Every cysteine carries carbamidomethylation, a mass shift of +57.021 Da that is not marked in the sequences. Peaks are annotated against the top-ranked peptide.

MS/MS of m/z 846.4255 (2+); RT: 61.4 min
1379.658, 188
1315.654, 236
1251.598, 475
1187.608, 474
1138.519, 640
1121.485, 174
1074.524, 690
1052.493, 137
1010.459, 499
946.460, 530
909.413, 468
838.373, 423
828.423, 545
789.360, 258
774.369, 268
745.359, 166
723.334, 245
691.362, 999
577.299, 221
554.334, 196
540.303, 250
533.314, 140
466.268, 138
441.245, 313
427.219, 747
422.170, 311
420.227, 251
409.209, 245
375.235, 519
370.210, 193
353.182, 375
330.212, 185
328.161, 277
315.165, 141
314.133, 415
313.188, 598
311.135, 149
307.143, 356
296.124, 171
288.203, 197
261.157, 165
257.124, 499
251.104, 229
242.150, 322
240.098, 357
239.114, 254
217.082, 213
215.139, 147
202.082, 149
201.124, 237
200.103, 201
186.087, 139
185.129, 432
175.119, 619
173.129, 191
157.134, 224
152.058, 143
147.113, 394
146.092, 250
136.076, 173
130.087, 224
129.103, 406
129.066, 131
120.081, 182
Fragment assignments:
175.119	y1 +R
288.203	y2 +I
375.235	y3 +S
577.299	y5 +SD
838.373	y7 +NM[Oxidation]
909.413	y8 +A
1010.459	y9 +T
1138.519	y10 +Q
1251.598	y11 +L
1379.658	y12 +Q
185.129	b2 +LA
313.188	b3 +Q
441.245	b4 +Q
554.334	b5 +L
946.460	y9-64
1074.524	y10-64
1121.485	y10-17
1187.608	y11-64
745.359	y13-18^2+
157.134	a2
328.161	int(AQQ)
370.210	int(QQL)
Peptide: LAQQLQTANM[Oxidation]SDSIR
Reliability: 99%
Modifications: oxidation on M10; Formula: C68H118N22O26S; Monoisotopic mass: 1690.8308 Da; Intensity explained: 42%; Backbone bonds with an ion: 11 of 14; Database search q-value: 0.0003; From protein: Cullin-associated NEDD8-dissociated protein 1 (cand-1, G5ED41); Protein's organism: Caenorhabditis elegans; Neutral mass: 1690.836 Da; Order taken from the database: L1-A2, N9-M10, S11-D12

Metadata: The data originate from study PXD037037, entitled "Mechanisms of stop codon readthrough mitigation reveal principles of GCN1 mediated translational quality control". Organisms in this study: Caenorhabditis elegans and Homo sapiens. Proteolytic enzyme: trypsin. How were the spectra acquired? On Q Exactive HF, using HCD.